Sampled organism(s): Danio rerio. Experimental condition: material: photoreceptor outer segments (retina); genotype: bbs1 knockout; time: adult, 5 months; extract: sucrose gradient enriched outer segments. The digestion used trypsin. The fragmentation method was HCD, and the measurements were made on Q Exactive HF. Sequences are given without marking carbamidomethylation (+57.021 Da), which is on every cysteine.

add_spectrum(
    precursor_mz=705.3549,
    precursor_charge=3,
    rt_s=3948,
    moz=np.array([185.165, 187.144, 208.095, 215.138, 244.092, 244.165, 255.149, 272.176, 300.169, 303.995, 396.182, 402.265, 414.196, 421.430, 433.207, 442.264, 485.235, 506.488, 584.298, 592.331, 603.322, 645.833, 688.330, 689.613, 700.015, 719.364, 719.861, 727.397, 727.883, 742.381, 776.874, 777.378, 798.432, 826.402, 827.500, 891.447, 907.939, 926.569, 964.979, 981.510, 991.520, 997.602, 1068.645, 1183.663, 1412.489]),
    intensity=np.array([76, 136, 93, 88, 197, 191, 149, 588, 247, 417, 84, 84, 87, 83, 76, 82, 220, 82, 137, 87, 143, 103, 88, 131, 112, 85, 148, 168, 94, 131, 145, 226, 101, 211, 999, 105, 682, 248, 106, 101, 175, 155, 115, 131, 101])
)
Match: WLYVDFGGHRPAGSEPTPK
Confidence in the match: 0.90
Mods: none
Chemical formula: C98H140N26O27
Intensity explained: 34%
Bonds covered: 7 of 18
Protein: Calcium-binding mitochondrial carrier protein Aralar1 (slc25a12, Q6PFM3)
Residues: 606-624
Measured neutral mass: 2113.043 Da
What each peak is: 244.165 y2+ | 272.176 a2+ | 300.169 b2+ | 442.264 y4+ | 645.833 y13++ | 719.364 y14++ | 719.861 y14++ M+1 | 776.874 y15++ | 777.378 y15++ M+1 | 826.402 y16++ | 907.939 y17++
Further peaks fit a co-eluting peptide: GAVDAAVPTNIIAAK, 2+, precursor 705.90. Ions: 414.196 b5+ | 485.235 b6+ | 584.298 b7+ | 997.602 y10+ | 1183.663 y12+